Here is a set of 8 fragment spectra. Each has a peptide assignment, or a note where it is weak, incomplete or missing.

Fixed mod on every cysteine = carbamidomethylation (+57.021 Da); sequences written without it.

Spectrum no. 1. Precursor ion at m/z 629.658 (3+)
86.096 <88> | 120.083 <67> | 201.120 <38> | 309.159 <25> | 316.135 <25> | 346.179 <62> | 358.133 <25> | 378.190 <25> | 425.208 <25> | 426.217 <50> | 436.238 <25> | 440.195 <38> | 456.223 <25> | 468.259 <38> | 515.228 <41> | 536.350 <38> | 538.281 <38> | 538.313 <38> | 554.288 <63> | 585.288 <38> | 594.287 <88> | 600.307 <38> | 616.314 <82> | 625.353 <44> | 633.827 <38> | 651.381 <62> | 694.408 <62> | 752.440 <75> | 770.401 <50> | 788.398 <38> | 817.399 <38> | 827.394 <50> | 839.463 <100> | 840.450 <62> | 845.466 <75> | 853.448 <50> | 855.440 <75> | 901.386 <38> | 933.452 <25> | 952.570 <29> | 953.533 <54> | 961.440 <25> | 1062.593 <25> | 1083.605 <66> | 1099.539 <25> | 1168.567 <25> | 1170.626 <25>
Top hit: AMTTGAIAAM(ox)LSTILYSR (probable, 90%)
Calculated monoisotopic mass: 1885.9642 Da; Backbone bonds with an ion: 6 of 17; Residues whose order the peaks leave open: A1-A8, M10-L11, Y16-R18
Identified fragments: 86.096: immonium L/I, 425.208: y3, 468.259: y8-NH3(2+), 515.228: b6-H2O, 651.381: y5, 752.440: y6, 770.401: b9-H2O, 788.398: b9, 839.463: y7, 1170.626: y10

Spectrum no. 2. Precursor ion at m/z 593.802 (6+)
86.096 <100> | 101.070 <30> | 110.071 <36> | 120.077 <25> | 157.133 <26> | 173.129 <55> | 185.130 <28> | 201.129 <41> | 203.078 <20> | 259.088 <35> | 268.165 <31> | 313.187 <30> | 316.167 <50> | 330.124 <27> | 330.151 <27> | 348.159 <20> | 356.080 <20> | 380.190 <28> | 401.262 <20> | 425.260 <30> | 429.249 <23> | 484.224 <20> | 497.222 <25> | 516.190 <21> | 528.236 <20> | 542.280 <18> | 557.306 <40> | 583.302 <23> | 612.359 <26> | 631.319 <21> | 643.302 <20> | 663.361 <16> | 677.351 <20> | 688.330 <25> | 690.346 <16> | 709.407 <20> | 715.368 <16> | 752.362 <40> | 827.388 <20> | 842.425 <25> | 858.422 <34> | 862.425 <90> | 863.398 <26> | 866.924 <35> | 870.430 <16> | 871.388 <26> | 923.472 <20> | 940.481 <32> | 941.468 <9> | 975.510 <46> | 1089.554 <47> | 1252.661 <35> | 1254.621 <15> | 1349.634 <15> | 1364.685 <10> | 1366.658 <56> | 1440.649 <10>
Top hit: MALLQMATVEEAIQALIDLHNYNLGENHHLR (probable, 90%)
Calculated monoisotopic mass: 3556.7919 Da; Backbone bonds with an ion: 9 of 30; Residues whose order the peaks leave open: M1-L3, M6-L19, N21-Y22, G25-H28, H29-R31
Identified fragments: 86.096: immonium L/I, 101.070: immonium Q, 110.071: immonium H, 313.187: int AIQ, 316.167: b3, 425.260: y3, 429.249: b4, 557.306: b5, 752.362: y12(2+), 842.425: b8-H2O, 862.425: y7, 975.510: y8, 1089.554: y9, 1349.634: y11-NH3, 1366.658: y11

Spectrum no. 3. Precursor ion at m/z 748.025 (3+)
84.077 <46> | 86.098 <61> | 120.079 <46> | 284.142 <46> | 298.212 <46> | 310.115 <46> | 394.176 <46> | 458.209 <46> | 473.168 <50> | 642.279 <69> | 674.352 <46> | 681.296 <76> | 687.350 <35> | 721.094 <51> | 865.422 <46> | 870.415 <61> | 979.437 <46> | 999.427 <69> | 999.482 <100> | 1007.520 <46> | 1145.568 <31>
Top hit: LALMLNDMELVEDIFTSCK (probable, 90%)
Calculated monoisotopic mass: 2241.0731 Da; Backbone bonds with an ion: 5 of 18; Residues whose order the peaks leave open: L1-L3, M4-V11, D13-I14, F15-T16, S17-K19
Identified fragments: 86.098: immonium L/I, 120.079: immonium F, 298.212: b3, 394.176: y3, 642.279: y5, 870.415: y7, 999.427: y8

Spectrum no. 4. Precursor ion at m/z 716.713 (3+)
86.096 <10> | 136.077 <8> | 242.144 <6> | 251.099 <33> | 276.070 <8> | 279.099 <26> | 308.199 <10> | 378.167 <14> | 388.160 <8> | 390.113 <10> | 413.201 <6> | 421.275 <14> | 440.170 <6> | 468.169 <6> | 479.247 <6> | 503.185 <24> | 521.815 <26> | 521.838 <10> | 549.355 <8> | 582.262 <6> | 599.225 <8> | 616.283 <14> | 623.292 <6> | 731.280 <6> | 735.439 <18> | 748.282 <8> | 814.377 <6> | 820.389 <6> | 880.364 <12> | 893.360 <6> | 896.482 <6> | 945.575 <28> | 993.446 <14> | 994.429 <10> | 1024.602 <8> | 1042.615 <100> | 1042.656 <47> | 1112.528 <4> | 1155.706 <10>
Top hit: DYVLDCNILPPLLQLFSK (probable, 90%)
Calculated monoisotopic mass: 2147.1337 Da; Backbone bonds with an ion: 7 of 17; Residues whose order the peaks leave open: D1-Y2, L4-N7, P11-L12, L13-K18
Identified fragments: 86.096: immonium L/I, 136.077: immonium Y, 251.099: a2, 279.099: b2, 308.199: int LPP, 378.167: b3, 521.815: y9(2+), 735.439: y6, 880.364: b7, 945.575: y8, 993.446: b8, 1024.602: y9-H2O, 1042.615: y9, 1155.706: y10

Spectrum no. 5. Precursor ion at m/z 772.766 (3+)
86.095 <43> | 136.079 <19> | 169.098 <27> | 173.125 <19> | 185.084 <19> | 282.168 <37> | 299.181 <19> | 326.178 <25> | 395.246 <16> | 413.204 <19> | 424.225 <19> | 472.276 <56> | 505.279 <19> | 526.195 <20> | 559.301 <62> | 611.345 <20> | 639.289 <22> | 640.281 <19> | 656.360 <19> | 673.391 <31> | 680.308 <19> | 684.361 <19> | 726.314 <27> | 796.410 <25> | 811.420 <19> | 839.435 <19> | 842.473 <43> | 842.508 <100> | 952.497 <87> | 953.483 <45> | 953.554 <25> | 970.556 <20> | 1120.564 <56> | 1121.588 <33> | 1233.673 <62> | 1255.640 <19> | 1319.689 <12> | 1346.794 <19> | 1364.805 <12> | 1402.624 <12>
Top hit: SLLDCHIIPALLQGLLSPDLK (probable, 90%)
Calculated monoisotopic mass: 2315.2923 Da; Backbone bonds with an ion: 8 of 20; Residues whose order the peaks leave open: S1-H6, P9-A10, G14-L16, P18-K21
Identified fragments: 86.095: immonium L/I, 169.098: int PA, 413.204: int LSPD, 472.276: y4, 559.301: y5, 726.314: b6, 842.508: y8, 952.497: b8, 970.556: y9, 1120.564: b10, 1233.673: b11, 1346.794: y13-H2O, 1364.805: y13

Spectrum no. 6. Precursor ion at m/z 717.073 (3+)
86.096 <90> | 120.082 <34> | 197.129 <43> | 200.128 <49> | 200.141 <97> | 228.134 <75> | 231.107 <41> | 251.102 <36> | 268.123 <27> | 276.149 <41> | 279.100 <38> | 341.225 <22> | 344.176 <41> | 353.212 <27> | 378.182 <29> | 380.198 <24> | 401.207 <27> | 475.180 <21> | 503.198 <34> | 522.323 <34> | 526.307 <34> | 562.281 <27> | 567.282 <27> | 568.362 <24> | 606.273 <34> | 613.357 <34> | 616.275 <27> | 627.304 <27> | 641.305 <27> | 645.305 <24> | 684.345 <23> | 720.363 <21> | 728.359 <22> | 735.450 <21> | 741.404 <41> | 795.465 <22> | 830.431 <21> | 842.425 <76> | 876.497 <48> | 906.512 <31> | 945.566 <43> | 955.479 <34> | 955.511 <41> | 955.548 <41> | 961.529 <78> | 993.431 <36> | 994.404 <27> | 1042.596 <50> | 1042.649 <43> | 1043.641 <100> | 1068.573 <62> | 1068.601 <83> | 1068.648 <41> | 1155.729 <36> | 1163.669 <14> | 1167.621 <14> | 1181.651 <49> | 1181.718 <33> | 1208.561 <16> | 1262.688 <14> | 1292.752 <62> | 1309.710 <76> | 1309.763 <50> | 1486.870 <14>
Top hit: NIGLTELVQIIINTTHLEK (probable, 90%)
Calculated monoisotopic mass: 2148.2154 Da; Backbone bonds with an ion: 8 of 18; Residues whose order the peaks leave open: N1-I2, G3-L4, T5-L7, Q9-I10, N13-T15, H16-K19
Identified fragments: 86.096: immonium L/I, 200.141: a2, 228.134: b2, 526.307: y4, 741.404: b7, 842.425: y7, 876.497: y15(2+), 955.511: y8, 1068.601: y9, 1163.669: y10-H2O, 1309.763: y11

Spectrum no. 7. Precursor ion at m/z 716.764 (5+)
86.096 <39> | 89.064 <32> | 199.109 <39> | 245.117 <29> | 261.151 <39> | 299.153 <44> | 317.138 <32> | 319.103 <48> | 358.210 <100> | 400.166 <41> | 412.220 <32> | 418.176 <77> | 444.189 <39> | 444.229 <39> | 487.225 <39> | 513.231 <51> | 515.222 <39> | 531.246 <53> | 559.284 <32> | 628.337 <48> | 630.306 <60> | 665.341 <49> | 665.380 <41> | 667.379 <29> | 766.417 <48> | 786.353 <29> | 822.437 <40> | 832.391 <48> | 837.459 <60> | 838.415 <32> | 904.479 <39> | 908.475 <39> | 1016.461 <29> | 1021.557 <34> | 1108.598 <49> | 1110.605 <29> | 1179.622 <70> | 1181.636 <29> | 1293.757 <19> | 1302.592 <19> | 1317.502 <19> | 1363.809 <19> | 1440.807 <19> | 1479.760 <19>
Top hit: SACVLVSDILGSATGDVQPTMNAIASLAATGLHPGGK (probable, 90%)
Calculated monoisotopic mass: 3578.8073 Da; Backbone bonds with an ion: 9 of 36; Residues whose order the peaks leave open: S1-C3, L5-D8, I9-A25, S26-A28, G31-H33, G35-K37
Identified fragments: 86.096: immonium L/I, 261.151: y3, 319.103: b3, 358.210: y4, 400.166: b4-H2O, 418.176: b4, 444.189: int PTMN, 444.229: int ACVL, 665.380: y7, 766.417: y8, 832.391: b8, 837.459: y9, 1108.598: y12

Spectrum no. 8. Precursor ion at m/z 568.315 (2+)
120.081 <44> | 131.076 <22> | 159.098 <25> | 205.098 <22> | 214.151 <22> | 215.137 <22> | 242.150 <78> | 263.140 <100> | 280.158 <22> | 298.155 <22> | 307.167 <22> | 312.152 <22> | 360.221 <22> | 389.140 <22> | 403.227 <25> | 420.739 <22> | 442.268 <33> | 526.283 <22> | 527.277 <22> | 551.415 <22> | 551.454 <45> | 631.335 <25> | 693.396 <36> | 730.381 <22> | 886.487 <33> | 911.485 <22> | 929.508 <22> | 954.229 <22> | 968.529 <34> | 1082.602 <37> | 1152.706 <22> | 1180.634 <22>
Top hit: none found

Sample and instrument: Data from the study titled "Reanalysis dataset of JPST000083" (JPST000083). Sample species: Homo sapiens. Deep proteome profiling of a human induced pluripotent stem cell line by single-shot LC-MS/MS on a two-meter monolithic silica C18 capillary column without prefractionation. there are no experimental groups. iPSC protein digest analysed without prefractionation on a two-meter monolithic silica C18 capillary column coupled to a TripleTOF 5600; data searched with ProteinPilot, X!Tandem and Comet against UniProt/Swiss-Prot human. Recorded for this sample: strain: 414C2 induced pluripotent stem cell line; material: cells. The digest was prepared with trypsin. The experiment used TripleTOF 5600 as its mass spectrometer.